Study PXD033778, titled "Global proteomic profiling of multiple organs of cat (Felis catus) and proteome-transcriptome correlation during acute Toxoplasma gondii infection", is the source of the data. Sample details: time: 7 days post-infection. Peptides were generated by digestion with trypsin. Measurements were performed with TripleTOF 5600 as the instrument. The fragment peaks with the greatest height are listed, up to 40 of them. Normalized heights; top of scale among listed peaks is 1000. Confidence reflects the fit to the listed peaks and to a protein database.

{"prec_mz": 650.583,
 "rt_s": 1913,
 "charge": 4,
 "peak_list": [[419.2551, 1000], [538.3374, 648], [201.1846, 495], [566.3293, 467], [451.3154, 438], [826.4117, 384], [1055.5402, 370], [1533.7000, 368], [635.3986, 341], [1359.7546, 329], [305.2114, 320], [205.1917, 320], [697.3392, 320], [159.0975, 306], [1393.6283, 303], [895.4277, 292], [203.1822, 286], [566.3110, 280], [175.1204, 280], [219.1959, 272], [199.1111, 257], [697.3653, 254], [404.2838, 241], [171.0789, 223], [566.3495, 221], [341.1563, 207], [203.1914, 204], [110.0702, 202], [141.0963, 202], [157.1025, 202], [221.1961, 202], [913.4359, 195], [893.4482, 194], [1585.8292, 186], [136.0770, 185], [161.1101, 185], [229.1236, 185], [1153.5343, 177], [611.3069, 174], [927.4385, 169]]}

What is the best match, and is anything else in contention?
{"(itraq8)-NFMESTPEPRPNEWEK(itraq8)": "firm"}

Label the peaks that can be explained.
419.2551 is b1 | 538.3374 is a2 | 566.3293 is b2 | 451.3154 is y1 | 826.4117 is b4 | 1359.7546 is y8 | 305.2114 is tag ion | 895.4277 is b5-H2O | 697.3653 is b3 | 913.4359 is b5 | 1585.8292 is y10

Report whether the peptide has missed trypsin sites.
No missed cleavages.

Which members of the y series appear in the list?
y1, y8 and y10.

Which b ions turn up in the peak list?
b1, b2, b3, b4 and b5.